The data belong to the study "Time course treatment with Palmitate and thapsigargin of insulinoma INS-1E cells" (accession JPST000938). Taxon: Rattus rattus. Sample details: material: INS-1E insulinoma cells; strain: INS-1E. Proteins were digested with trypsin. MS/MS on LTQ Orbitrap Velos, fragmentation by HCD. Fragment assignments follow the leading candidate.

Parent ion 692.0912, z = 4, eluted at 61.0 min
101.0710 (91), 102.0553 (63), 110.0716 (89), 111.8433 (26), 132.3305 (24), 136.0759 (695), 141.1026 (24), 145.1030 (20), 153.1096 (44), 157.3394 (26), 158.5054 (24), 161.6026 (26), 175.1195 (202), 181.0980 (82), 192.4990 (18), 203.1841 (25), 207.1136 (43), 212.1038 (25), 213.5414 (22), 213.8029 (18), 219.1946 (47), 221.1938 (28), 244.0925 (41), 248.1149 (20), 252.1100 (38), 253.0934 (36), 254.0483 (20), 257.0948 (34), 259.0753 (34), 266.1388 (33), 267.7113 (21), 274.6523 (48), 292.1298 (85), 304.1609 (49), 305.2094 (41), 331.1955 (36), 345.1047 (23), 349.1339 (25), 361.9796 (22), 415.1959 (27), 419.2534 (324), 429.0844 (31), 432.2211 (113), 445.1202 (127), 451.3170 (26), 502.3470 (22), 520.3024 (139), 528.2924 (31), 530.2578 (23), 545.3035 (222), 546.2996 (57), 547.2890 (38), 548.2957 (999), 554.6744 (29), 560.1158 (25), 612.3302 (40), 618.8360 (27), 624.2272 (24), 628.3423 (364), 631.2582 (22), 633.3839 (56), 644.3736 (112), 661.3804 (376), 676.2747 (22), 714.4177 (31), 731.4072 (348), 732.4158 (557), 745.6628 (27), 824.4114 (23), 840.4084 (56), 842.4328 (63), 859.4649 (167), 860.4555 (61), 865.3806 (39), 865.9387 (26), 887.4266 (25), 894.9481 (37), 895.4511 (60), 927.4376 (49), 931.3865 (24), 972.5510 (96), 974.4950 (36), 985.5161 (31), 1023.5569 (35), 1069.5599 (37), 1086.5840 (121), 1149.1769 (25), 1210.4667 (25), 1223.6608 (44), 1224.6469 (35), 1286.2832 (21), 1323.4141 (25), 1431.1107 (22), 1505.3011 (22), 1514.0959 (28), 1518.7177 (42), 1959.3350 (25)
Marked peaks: 175.1195 [y1] | 304.1609 [y2] | 432.2211 [y3] | 545.3035 [y4] | 644.3736 [y5] | 731.4072 [y6] | 859.4649 [y7] | 972.5510 [y8] | 1086.5840 [y9] | 1223.6608 [y10] | 612.3302 [y10++] | 419.2534 [b1] | 548.2957 [b2] | 661.3804 [b3] | 732.4158 [b4] | 1023.5569 [b6] | 840.4084 [b11++] | 415.1959 [y3-NH3] | 528.2924 [y4-NH3] | 842.4328 [y7-NH3] | 1069.5599 [y9-NH3] | 927.4376 [y15-NH3++] | 714.4177 [b4-H2O] | 520.3024 [a2] | 633.3839 [a3] | 244.0925 [internal QD] | 252.1100 [internal HN] | 253.0934 [internal DH] | 292.1298 [internal YQ] | 101.0710 [imm Q] | 102.0553 [imm E] | 110.0716 [imm H] | 136.0759 [imm Y] | 305.2094 [tag ion] | 546.2996 [y4 isotope] | 860.4555 [y7 isotope] | 1224.6469 [y10 isotope]
Proposed peptides:
* [iTRAQ8plex]-NELAYQM[Oxidation]EQDHNLQSVLQER (almost certain)
Modifications: an iTRAQ 8-plex tag on the N-terminus and oxidation on M7
Molecular formula: C109[13C]7H185N34[15N]O41S
Monoisotopic mass: 2764.3393 Da
Precursor error: -1.3 ppm
Share of listed intensity explained: 72%
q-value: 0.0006
Observed mass: 2764.336 Da
Residues the ladder does not order: Y5-Q6, M7-D10